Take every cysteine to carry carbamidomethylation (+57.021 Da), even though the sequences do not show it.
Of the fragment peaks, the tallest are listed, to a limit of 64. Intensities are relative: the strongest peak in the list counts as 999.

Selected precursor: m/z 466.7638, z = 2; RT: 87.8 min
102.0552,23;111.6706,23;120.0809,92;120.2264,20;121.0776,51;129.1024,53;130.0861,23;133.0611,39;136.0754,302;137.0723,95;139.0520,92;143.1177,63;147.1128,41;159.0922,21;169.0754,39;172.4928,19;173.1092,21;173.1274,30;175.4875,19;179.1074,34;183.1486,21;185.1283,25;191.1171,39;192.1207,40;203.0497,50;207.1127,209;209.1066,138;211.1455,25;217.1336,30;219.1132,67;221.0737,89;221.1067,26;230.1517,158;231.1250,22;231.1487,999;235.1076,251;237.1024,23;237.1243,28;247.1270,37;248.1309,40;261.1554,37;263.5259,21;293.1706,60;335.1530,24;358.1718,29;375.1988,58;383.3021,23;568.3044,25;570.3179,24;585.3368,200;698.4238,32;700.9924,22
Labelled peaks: 147.1128: y1, 261.1554: y2, 375.1988: y3, 585.3368: y5, 293.1706: y5 2+, 698.4238: y6, 235.1076: b2, 129.1024: y1-H2O, 130.0861: y1-NH3, 358.1718: y3-NH3, 568.3044: y5-NH3, 207.1127: a2, 136.0754: Imm-Y
Candidate peptides:
* YALPINNK, 99%
Precursor error: +0.4 ppm
Intensity explained: 33%
Bond coverage: 5 of 7
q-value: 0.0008
Species: Physcomitrium patens
Residues whose order the peaks leave open: Y1-A2, P4-I5

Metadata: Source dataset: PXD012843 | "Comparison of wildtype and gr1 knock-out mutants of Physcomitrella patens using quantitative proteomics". Source organism: Physcomitrium patens. Sample details: material: protonema; treatment: low light; mixed genotypes: wild type background (plastid roGFP2 sensor line) and gr1 knockout. Cleaved with trypsin. MS2 spectra: HCD, acquired on Q Exactive.